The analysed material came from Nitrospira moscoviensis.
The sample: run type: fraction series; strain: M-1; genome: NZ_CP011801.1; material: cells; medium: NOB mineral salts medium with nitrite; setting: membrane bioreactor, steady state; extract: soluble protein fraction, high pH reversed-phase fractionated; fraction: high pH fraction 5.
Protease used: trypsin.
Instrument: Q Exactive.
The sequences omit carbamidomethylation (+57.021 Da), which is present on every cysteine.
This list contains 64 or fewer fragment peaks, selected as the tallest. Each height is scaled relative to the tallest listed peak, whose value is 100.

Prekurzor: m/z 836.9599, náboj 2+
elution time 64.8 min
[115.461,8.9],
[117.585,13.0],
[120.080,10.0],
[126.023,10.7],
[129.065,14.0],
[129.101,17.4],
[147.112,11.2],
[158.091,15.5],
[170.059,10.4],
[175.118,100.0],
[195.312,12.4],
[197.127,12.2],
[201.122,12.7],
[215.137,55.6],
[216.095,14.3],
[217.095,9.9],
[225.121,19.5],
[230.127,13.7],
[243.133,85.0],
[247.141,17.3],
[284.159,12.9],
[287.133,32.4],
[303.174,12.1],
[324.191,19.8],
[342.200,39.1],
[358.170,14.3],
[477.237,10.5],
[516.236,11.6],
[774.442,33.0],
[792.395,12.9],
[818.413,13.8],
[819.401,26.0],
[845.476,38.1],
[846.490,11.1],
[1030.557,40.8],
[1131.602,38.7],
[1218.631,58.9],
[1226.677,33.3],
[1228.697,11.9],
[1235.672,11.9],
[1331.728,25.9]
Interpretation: ELVLSTGQASASLIQR
Est. probability: 99%
Formula: C71H125N21O25
Theoretical neutral mass: 1671.9155 Da
Error: -6.2 ppm
Organism: Nitrospira moscoviensis
Neutral mass: 1671.905 Da
Identified fragments: [(158.091, "y1-NH3"), (175.118, "y1"), (201.122, "internal-LS"), (215.137, "a2"), (225.121, "b2-H2O"), (243.133, "b2"), (287.133, "internal-TGQ"), (303.174, "y2"), (324.191, "b3-H2O"), (342.200, "b3"), (358.170, "internal-TGQA"), (774.442, "y7"), (845.476, "y8"), (1030.557, "y10"), (1131.602, "y11"), (1218.631, "y12"), (1331.728, "y13")]